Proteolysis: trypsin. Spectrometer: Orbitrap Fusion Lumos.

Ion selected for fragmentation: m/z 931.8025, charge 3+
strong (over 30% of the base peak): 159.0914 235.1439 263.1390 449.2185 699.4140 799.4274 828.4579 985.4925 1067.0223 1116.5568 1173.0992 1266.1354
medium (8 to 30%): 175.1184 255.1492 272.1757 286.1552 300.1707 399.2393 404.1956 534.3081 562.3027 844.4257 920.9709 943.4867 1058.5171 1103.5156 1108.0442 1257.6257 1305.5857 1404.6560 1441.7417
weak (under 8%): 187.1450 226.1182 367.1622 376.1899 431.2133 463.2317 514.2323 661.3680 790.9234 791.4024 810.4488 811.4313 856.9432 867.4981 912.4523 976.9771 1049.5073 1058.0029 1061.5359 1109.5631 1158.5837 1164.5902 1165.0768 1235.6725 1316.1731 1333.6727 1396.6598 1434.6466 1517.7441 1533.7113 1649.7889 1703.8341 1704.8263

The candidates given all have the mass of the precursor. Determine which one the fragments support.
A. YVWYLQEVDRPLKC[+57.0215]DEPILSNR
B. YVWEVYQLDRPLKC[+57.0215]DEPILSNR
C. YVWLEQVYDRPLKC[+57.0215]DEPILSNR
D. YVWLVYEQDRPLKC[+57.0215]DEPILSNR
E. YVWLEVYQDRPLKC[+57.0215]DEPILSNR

Choose D, YVWLVYEQDRPLKC[+57.0215]DEPILSNR. Matched b and y ions by option: 13 for A, 13 for B, 15 for C, 19 for D and 16 for E.

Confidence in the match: 99%
Ion assignments:
immonium W	159.0914
y1	175.1184
a2	235.1439
b2	263.1390
internal-WL-CO	272.1757
internal-VW	286.1552
internal-WL	300.1707
y3	376.1899
internal-VWL	399.2393
b3	449.2185
a4	534.3081
b4	562.3027
b5	661.3680
y6	699.4140
y13++	799.4274
y7-H2O	810.4488
y7-NH3	811.4313
y7	828.4579
y20+++	844.4257
y14++	856.9432
y15-NH3++	912.4523
y15++	920.9709
y8	943.4867
y16-NH3++	976.9771
y16++	985.4925
y17-NH3++	1058.5171
y17++	1067.0223
y9	1103.5156
y18-NH3++	1108.0442
y18++	1116.5568
y19-NH3++	1164.5902
y19++	1173.0992
y20-NH3++	1257.6257
y20++	1266.1354
y12	1441.7417